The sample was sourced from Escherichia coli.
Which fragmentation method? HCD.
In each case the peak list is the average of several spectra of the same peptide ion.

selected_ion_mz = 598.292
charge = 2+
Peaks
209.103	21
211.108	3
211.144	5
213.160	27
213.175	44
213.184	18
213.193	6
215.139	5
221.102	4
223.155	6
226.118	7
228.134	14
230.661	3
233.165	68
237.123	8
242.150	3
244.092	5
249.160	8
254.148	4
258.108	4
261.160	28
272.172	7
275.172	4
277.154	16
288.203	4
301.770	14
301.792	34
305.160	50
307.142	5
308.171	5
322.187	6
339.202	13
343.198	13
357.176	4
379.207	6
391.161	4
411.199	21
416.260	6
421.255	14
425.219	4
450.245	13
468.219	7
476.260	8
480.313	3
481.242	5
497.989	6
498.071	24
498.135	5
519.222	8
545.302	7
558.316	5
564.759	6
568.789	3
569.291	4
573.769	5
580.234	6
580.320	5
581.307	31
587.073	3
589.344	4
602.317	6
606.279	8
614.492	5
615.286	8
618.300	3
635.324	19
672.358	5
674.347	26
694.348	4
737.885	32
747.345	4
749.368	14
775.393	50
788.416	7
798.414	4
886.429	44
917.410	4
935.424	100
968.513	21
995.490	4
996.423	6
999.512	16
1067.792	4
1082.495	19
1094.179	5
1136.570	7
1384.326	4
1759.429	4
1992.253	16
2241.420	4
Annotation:
m/z 288.203: y2+
m/z 416.260: y3+
m/z 545.302: y4+
m/z 674.347: y5+
m/z 775.393: y6+
m/z 935.424: y7+
m/z 468.219: y7++
m/z 1082.495: y8+
m/z 261.160: b2+
m/z 917.410: y7-H2O+
m/z 233.165: a2+
Peptide: IFC(cam)TEEQIR - very high
Elemental formula: C51H82N14O17S
Bonds covered: 7 of 8